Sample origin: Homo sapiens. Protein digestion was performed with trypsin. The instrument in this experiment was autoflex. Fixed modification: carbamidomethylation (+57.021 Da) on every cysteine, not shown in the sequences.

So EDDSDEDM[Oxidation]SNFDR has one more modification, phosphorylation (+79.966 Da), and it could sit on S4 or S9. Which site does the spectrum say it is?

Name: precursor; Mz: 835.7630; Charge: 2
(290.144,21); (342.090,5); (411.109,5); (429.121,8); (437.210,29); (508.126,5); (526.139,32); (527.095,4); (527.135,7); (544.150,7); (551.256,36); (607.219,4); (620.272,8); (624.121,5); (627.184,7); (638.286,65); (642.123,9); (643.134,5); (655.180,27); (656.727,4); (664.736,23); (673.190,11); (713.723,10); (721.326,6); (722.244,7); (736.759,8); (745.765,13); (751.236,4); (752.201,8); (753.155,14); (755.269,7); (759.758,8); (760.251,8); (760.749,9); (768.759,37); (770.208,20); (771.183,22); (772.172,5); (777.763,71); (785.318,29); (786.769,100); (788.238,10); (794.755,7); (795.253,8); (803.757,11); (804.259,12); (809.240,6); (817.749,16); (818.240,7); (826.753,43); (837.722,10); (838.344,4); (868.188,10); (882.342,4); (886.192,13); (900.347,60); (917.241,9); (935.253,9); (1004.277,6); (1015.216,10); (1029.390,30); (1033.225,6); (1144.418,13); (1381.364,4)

The assignment to S4 agrees with y(5) at 638.286, y(7) at 900.347 and y(8) at 1029.390, while the assignment to S9 does not. The peptide is EDDS[Phospho]DEDM[Oxidation]SNFDR; the site is S4.

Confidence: 0.99
Peaks accounted for: 290.14 [y(2)], 437.21 [y(3)], 551.26 [y(4)], 638.29 [y(5)], 785.32 [y(6)], 900.35 [y(7)], 1029.39 [y(8)], 1144.42 [y(9)], 713.72 [y(11)^2], 527.10 [b(4)], 642.12 [b(5)], 886.19 [b(7)], 1033.23 [b(8)], 1381.36 [b(11)], 620.27 [y(5)-H2O], 721.33 [y(6)-CH4SO], 882.34 [y(7)-H2O], 607.22 [y(10)-H3PO4^2], 664.74 [y(11)-H3PO4^2], 722.24 [y(12)-H3PO4^2], 342.09 [b(3)-H2O], 429.12 [b(4)-H3PO4], 544.15 [b(5)-H3PO4], 624.12 [b(5)-H2O], 673.19 [b(6)-H3PO4], 753.16 [b(6)-H2O], 868.19 [b(7)-H2O], 935.25 [b(8)-H3PO4], 1015.22 [b(8)-H2O], 786.77 [precursor-H3PO4^2], 803.76 [precursor-CH4SO^2], 826.75 [precursor-H2O^2], 804.26 [precursor-CH4SO^2 13C]